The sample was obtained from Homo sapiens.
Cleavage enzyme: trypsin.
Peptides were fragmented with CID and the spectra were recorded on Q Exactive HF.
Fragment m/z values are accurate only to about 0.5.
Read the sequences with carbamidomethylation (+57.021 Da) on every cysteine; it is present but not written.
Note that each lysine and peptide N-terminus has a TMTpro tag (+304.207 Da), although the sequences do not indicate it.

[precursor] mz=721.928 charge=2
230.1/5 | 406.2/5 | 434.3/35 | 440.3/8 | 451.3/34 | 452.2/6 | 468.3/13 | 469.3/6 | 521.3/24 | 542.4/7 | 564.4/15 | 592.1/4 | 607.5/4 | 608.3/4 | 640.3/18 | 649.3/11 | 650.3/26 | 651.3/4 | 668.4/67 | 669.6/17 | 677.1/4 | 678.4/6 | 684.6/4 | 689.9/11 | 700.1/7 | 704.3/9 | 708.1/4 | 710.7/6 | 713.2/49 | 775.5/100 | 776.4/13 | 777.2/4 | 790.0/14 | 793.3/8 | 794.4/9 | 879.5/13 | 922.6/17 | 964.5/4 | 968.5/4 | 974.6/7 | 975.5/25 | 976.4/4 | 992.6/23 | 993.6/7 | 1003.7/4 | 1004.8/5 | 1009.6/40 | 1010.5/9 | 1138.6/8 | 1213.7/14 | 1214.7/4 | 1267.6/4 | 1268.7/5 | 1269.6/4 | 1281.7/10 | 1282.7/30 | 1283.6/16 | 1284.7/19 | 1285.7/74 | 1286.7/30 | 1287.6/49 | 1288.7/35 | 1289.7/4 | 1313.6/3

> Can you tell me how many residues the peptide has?
7 residues.

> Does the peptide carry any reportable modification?
No modifications to list.

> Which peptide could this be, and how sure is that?
ESFPNLK
Conf.: confident, 99%
Other candidates: none

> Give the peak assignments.
| m/z | ion |
|---|---|
| 451.3 | y1 |
| 564.4 | y2 |
| 678.4 | y3 |
| 775.5 | y4 |
| 922.6 | y5 |
| 1009.6 | y6 |
| 434.3 | b1 |
| 521.3 | b2 |
| 668.4 | b3 |
| 879.5 | b5 |
| 992.6 | b6 |
| 650.3 | b3-H2O |
| 974.6 | b6-H2O |
| 975.5 | b6-NH3 |
| 406.2 | a1 |
| 640.3 | a3 |
| 964.5 | a6 |
| 713.2 | precursor-H2O^2 |
| 452.2 | y1 iso1 |
| 776.4 | y4 iso1 |
| 976.4 | b6-NH3 iso1 |
| 993.6 | b6 iso1 |
| 1010.5 | y6 iso1 |

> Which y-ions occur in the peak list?
y1, y2, y3, y4, y5 and y6.